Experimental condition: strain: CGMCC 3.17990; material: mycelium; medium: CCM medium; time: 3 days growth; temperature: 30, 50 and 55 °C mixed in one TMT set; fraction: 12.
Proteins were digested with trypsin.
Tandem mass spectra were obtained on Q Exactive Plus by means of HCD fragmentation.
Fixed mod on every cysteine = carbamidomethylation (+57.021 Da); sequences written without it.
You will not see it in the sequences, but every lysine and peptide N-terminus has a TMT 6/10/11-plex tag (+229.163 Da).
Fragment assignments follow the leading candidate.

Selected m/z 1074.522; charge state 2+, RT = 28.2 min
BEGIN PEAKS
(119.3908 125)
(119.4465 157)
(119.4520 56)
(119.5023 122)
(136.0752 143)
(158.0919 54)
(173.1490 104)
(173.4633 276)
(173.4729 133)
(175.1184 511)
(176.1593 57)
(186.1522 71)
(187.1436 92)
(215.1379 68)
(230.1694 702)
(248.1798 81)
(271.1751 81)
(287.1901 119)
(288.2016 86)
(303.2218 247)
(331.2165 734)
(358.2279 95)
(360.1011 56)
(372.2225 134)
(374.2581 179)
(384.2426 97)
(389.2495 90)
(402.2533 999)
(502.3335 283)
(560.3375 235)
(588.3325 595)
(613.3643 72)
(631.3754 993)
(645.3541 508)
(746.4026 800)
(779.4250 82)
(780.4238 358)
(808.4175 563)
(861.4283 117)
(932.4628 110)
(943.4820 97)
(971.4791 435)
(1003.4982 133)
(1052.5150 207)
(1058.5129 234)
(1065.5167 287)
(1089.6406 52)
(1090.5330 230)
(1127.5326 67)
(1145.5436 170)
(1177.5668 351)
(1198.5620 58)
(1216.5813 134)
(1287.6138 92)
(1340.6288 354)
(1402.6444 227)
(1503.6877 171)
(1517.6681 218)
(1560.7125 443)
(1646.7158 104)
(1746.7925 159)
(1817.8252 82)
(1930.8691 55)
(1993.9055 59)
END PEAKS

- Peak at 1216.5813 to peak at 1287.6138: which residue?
  The separation is 71.0325, consistent with alanine (A) at residue mass 71.0371.

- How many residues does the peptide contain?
  Number of residues: 17.

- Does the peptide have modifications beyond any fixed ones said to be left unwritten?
  No, none to report.

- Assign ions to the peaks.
  m/z 175.12: y1 +R
m/z 288.20: y2 +L
m/z 389.25: y3 +T
m/z 502.33: y4 +I
m/z 631.38: y5 +E
m/z 746.40: y6 +D
m/z 861.43: y7 +D
m/z 932.46: y8 +A
m/z 1003.50: y9 +A
m/z 1090.53: y10 +S
m/z 1177.57: y11 +S
m/z 1340.63: y12 +Y
m/z 1503.69: y13 +Y
m/z 1560.71: y14 +G
m/z 1746.79: y15 +W
m/z 1817.83: y16 +A
m/z 331.22: b1 +T
m/z 402.25: b2 +A
m/z 588.33: b3 +W
m/z 645.35: b4 +G
m/z 808.42: b5 +Y
m/z 971.48: b6 +Y
m/z 1058.51: b7 +S
m/z 1145.54: b8 +S
m/z 1216.58: b9 +A
m/z 1287.61: b10 +A
m/z 1402.64: b11 +D
m/z 1517.67: b12 +D
m/z 1646.72: b13 +E
m/z 158.09: y1-NH3
m/z 271.18: y2-NH3
m/z 372.22: y3-NH3
m/z 613.36: y5-H2O
m/z 384.24: b2-H2O
m/z 1127.53: b8-H2O
m/z 1198.56: b9-H2O
m/z 303.22: a1
m/z 374.26: a2
m/z 560.34: a3
m/z 780.42: a5
m/z 943.48: a6
m/z 1065.52: prec-H2O++
m/z 187.14: int(IT-CO)
m/z 215.14: int(IT)
m/z 360.10: int(DDE)
m/z 136.08: immonium Y
m/z 230.17: intact tag

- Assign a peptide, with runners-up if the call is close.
  TAWGYYSSAADDEITLR - 0.99

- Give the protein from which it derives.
  L-lactate dehydrogenase (cytochrome) (CTHT_0032370, G0S561, Chaetomium thermophilum), residues 126 to 142.

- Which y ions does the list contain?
  y1, y2, y3, y4, y5, y6, y7, y8, y9, y10, y11, y12, y13, y14, y15 and y16.

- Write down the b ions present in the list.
  b1, b2, b3, b4, b5, b6, b7, b8, b9, b10, b11, b12 and b13.

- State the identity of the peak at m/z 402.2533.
  m/z: 402.2533 | Ion: b2 | Description: the first 2 residues (TA), charge 1+